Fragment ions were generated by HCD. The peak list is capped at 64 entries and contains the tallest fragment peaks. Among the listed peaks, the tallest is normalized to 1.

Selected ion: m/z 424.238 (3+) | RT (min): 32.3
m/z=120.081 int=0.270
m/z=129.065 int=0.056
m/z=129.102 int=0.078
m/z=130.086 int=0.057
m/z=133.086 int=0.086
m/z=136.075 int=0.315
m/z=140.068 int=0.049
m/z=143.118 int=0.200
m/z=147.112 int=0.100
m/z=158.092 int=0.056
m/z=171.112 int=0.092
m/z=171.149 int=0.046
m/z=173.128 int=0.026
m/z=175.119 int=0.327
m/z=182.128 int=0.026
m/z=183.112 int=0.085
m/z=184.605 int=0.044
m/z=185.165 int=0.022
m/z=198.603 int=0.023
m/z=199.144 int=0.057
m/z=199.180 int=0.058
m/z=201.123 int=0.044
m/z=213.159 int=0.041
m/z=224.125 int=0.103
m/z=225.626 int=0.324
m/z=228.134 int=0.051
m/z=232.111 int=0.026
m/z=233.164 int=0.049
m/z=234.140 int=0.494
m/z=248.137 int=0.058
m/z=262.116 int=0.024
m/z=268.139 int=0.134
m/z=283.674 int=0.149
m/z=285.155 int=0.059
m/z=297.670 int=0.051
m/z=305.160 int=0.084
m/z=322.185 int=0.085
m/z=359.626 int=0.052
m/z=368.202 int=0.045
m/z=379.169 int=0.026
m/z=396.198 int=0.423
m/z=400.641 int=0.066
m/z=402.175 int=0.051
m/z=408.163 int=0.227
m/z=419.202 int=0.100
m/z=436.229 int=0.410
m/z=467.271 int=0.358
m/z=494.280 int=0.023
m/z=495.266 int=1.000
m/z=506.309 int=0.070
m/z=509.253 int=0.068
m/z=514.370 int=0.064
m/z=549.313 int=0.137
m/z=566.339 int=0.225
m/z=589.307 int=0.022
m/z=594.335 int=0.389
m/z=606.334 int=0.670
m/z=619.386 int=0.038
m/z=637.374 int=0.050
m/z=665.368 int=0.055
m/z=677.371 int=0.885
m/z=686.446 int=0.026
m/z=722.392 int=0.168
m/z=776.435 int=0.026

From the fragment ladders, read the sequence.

The precursor ion (m/z 424.238, charge 3+) has a neutral mass of 1269.692 Da.

y ions read from the C-terminal end; the starting point is water plus a proton (19.018):
y1 175.119: +156.101 = R
y2 322.185: +147.066 = F
y3 436.229: +114.044 = N
y4 549.313: +113.084 = L/I
y5 606.334: +57.021 = G
y6 677.371: +71.037 = A
y7 776.435: +99.064 = V
Gap between the last y ion and the whole peptide (MH+): 494.26 = a stretch of undetermined residues

b ions: N-terminus first, starting mass one proton (1.007):
b ion 268.139: +267.132 = a stretch of undetermined residues
b ion 396.198: +128.059 = Q
b ion 495.266: +99.068 = V
b ion 594.335: +99.069 = V
b ion 665.368: +71.033 = A
b ion 722.392: +57.024 = G

Together the steps give (267.132 Da)QVVAGLNFR, with each open stretch written as its mass. I and L are not distinguished.

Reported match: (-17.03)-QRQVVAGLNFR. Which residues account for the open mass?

The gap of 267.132 is (-17.03)-QR, calculated 267.133.
Whole peptide: calculated 1269.694 Da, measured 1269.692.

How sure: confident, 99%
Ion assignments: y1 at 175.119, y2 at 322.185, y3 at 436.229, y4 at 549.313, y5 at 606.334, y6 at 677.371, y7 at 776.435, b2 at 268.139, b3 at 396.198, b3++ at 198.603, b4 at 495.266, b4++ at 248.137, b5 at 594.335, b5++ at 297.670, b6 at 665.368, b7 at 722.392, y1-NH3 at 158.092, y2-NH3 at 305.160, y3-NH3 at 419.202, y5-NH3 at 589.307, b3-NH3 at 379.169, a3 at 368.202, a4 at 467.271, a5 at 566.339, a6 at 637.374, internal AG at 129.065, internal VA-CO at 143.118, internal VA at 171.112, internal VV-CO at 171.149, internal VV at 199.144, internal QV at 228.134, internal NF at 262.116, internal GLN at 285.155, imm. F at 120.081